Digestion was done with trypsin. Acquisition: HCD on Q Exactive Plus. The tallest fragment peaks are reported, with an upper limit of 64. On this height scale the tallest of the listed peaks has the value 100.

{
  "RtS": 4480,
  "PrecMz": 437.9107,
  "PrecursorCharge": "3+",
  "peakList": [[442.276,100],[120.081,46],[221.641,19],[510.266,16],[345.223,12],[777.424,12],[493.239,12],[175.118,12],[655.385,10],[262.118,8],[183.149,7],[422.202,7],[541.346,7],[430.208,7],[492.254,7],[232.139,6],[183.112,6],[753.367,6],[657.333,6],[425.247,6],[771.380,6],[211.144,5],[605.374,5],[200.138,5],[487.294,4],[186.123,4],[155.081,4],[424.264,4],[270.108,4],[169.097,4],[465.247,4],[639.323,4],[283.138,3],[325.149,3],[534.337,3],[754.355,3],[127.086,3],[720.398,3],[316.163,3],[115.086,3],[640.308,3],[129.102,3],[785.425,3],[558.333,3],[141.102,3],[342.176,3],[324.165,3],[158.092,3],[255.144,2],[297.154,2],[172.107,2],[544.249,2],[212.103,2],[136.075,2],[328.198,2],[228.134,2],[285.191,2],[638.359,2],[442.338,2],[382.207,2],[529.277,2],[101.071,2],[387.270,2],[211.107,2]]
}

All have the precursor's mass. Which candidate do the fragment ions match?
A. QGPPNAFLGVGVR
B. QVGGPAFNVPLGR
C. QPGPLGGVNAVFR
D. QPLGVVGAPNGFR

B, i.e. QVGGPAFNVPLGR. Count of matched b and y ions: 3 for A, 13 for B, 2 for C and 1 for D.

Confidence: very strong, 99%
Assignments:
- 175.118: y1+
- 232.139: y2+
- 345.223: y3+
- 442.276: y4+
- 221.641: y4++
- 541.346: y5+
- 655.385: y6+
- 328.198: y6++
- 228.134: b2+
- 342.176: b4+
- 510.266: b6+
- 657.333: b7+
- 771.380: b8+
- 158.092: y1-NH3+
- 424.264: y4-H2O+
- 425.247: y4-NH3+
- 638.359: y6-NH3+
- 785.425: y7-NH3+
- 211.107: b2-NH3+
- 324.165: b4-H2O+
- 325.149: b4-NH3+
- 422.202: b5-NH3+
- 492.254: b6-H2O+
- 493.239: b6-NH3+
- 639.323: b7-H2O+
- 640.308: b7-NH3+
- 753.367: b8-H2O+
- 754.355: b8-NH3+
- 101.071: a1+
- 200.138: a2+
- 127.086: internal GP-CO
- 141.102: internal PA-CO
- 155.081: internal GP
- 169.097: internal PA
- 183.149: internal PL-CO
- 211.144: internal PL
- 212.103: internal GGP
- 262.118: internal FN
- 283.138: internal GGPA
- 316.163: internal PAF
- 430.208: internal PAFN
- 529.277: internal PAFNV
- 120.081: Imm-F